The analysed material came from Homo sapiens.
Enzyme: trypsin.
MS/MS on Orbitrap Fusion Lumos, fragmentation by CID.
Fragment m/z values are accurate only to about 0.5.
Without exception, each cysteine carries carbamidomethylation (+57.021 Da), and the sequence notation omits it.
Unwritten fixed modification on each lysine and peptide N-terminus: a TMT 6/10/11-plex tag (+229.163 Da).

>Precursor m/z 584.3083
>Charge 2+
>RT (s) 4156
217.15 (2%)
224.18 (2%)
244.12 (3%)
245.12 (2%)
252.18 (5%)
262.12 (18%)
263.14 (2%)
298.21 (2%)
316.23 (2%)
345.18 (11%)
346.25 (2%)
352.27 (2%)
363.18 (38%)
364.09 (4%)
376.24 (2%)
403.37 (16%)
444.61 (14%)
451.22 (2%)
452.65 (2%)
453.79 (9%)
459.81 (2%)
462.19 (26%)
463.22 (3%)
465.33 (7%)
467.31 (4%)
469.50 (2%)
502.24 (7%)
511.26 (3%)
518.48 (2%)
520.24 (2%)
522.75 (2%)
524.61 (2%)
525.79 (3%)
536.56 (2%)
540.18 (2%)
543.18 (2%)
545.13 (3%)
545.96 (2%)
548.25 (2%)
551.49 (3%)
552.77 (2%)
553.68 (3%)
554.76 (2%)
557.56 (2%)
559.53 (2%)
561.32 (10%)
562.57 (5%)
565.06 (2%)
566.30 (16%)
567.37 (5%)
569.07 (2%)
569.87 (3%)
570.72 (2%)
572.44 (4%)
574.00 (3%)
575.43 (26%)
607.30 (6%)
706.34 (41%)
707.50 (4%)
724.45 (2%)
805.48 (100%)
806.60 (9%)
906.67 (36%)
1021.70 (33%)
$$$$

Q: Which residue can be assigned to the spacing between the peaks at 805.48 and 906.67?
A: The difference is 101.19, which corresponds to threonine (T), residue mass 101.05.

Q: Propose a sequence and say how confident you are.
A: {"DVYVVTDQ": "firm, 99%"}

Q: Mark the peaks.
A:
244.12	y2-H2O
262.12	y2
345.18	b1
363.18	y3
364.09	y3+i
462.19	y4
463.22	y4+i
561.32	y5
575.43	prec-H2O(2+)
607.30	b3
706.34	b4
707.50	b4+i
805.48	b5
806.60	b5+i
906.67	b6
1021.70	b7

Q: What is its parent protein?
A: Transmembrane glycoprotein NMB (GPNMB, Q14956), residues 228 to 235.

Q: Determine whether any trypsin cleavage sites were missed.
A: Count: 0.